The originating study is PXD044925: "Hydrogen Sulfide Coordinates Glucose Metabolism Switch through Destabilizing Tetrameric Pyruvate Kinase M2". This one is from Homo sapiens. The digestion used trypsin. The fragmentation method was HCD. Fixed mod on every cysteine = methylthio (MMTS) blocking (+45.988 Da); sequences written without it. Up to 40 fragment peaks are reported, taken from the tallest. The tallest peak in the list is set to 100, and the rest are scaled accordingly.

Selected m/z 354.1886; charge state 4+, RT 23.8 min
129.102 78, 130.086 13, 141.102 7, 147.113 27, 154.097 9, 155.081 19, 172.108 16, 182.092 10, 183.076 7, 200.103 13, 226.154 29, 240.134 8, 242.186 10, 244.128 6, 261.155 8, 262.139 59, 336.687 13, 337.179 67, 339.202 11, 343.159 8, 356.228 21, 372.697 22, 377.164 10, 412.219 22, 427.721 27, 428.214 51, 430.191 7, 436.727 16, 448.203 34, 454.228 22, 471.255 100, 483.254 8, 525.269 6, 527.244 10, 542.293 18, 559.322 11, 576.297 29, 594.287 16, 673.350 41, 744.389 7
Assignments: 147.113 (y1); 262.139 (y2); 377.164 (y3); 448.203 (y4); 576.297 (y5); 673.350 (y6); 337.179 (y6(2+)); 744.389 (y7); 372.697 (y7(2+)); 436.727 (y8(2+)); 242.186 (b2); 356.228 (b3); 471.255 (b4); 542.293 (b5); 129.102 (y1-18); 130.086 (y1-17); 244.128 (y2-18); 430.191 (y4-18); 427.721 (y8-18(2+)); 428.214 (y8-17(2+)); 339.202 (b3-17); 454.228 (b4-17); 525.269 (b5-17); 172.108 (AQ-28 internal); 200.103 (AQ internal); 226.154 (PK internal); 343.159 (LND internal); 412.219 (PKAD internal); 527.244 (PKADN[Deamidated] internal)
Candidates, best first:
- KLNDAQAPKADN[Deamidated]K: almost certain, 99%
PTMs: deamidation on N12 | Molecular formula: C59H100N18O22 | Theoretical neutral mass: 1412.7260 Da | Error: -0.5 ppm | Share of listed intensity explained: 87% | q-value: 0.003 | From protein: Immunoglobulin G-binding protein A (spa, P38507) | Residues: 261-273 | Taxon: Staphylococcus aureus | Measured neutral mass: 1412.725 Da